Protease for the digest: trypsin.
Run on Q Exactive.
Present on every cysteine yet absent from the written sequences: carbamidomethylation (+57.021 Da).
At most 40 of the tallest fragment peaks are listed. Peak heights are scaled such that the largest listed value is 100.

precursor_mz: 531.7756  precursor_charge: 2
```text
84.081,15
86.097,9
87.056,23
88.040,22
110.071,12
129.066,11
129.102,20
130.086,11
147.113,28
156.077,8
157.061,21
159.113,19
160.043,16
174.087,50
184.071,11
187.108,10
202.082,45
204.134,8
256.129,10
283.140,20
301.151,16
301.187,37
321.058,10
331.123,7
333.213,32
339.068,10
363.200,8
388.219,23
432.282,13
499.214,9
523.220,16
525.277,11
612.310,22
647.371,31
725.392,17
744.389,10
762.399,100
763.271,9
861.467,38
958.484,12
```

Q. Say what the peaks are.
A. y1 147.113, y3 333.213, y4 432.282, y6 647.371, y7 762.399, y8 861.467, b2 202.082, b3 301.151, y1-H2O 129.102, y1-NH3 130.086, y7-H2O 744.389, b2-H2O 184.071, b3-H2O 283.140, a1 87.056, a2 174.087, int(SV-CO) 159.113, int(SV) 187.108, int(DSQ) 331.123, K-NH3 immonium 84.081, D immonium 88.040

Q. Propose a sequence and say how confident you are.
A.
1. NSVDSQVSVK - 99%

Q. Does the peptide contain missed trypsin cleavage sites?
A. None were missed.

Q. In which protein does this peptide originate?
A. Protein smoothened (smo, P91682), residues 686 to 695.

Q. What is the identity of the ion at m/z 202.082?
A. The signal at m/z 202.082 corresponds to b2, namely the first 2 residues (NS), charge 1+.

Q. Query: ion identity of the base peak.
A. m/z 762.399 is due to y7, that is, the last 7 residues (DSQVSVK), charge 1+.